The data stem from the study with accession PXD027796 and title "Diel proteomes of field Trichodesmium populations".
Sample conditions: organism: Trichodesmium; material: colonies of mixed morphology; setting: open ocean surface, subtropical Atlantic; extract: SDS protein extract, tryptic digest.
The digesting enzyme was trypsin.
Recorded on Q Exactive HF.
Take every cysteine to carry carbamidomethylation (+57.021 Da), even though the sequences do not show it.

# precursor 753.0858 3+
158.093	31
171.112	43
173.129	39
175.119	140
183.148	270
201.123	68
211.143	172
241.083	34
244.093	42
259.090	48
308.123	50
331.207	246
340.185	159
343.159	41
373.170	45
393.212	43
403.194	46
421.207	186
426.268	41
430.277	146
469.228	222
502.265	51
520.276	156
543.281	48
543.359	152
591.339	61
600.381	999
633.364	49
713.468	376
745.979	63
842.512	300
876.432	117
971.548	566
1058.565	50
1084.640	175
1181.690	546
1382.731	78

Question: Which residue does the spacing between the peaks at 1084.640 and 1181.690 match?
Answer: It works out to 97.050, which fits proline (P) (residue mass 97.053).

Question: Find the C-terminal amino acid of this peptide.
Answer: R, arginine.

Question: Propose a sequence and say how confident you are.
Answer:
1. VTYGIVAGDVTPIEEIGLVGVR, probability 95%

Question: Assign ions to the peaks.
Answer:
y6 600.381
y9 971.548
y11 1181.690
y7 713.468
y8 842.512
internal PI-CO 183.148
y3 331.207
internal PIEE 469.228
b4 421.207
y10 1084.640
internal PI 211.143
internal PIE 340.185
y5 543.359
y4 430.277
y1 175.119
b9 876.432
b2 201.123
y11 2+ 591.339
b11-H2O 1058.565
b6 633.364
internal EE 259.090
b4-H2O 403.194
internal GDVT 373.170
a4 393.212
internal GI 171.112
internal AGD 244.093
internal VAGD 343.159
a2 173.129
internal EE-H2O 241.083
y1-NH3 158.093

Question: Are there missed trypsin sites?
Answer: No, none.